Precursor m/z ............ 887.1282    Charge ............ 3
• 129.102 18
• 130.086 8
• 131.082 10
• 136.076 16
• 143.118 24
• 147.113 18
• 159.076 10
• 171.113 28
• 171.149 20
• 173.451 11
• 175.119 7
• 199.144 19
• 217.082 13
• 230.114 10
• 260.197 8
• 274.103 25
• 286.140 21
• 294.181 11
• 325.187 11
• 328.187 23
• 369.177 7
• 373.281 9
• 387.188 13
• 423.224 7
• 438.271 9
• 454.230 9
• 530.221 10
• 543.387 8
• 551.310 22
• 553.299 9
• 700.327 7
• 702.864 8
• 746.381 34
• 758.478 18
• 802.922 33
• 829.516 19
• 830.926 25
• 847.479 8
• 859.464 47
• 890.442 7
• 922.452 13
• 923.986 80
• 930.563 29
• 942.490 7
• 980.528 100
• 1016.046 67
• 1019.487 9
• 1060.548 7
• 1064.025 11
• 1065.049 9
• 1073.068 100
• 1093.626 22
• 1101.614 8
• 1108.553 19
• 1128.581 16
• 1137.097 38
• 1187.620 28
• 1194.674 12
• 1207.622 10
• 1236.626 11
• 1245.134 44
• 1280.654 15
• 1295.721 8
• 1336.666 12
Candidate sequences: {"VADTQNALELLSSTDQLTNLSNRR": "near certain"}
Modifications: none | Molecular formula: C109H187N35O42 | From protein: diguanylate cyclase (SMUL_2179, A0AA86API7) | Protein positions: 321-344 | Taxon: Sulfurospirillum multivorans | Precursor neutral mass: 2658.363 Da
Fragment matches:
143.118,a2
171.113,b2
175.119,y1
217.082,int DT
230.114,int TQ
286.140,b3
369.177,b4-H2O
387.188,b4
551.310,y9²⁺
700.327,b7
702.864,y12²⁺
746.381,y13²⁺
802.922,y14²⁺
859.464,y15²⁺
923.986,y16²⁺
980.528,y17²⁺
1016.046,y18²⁺
1073.068,y19²⁺
1101.614,y9
1128.581,y20-NH3²⁺
1137.097,y20²⁺
1187.620,y21²⁺
1236.626,y22-NH3²⁺
1245.134,y22²⁺
1280.654,y23²⁺
Probably mixed in: VVEMQSEGGAAGTVHGSLQAGALTTTYTASQGLLLK, 4+, precursor 887.46. Ions: y1 147.113, b2 199.144, y2 260.197, b3 328.187, y3 373.281, y5 543.387, y7 758.478, y8 829.516, y9 930.563, y10 1093.626, y11 1194.674, y12 1295.721

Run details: The study covers Sulfurospirillum multivorans and Sulfurospirillum cavolei NBRC 109482. Recorded for this sample: material: cells; extract: crude extract, short SDS gel cleanup. Proteolysis: trypsin. Instrument = Orbitrap Fusion; fragmentation = HCD.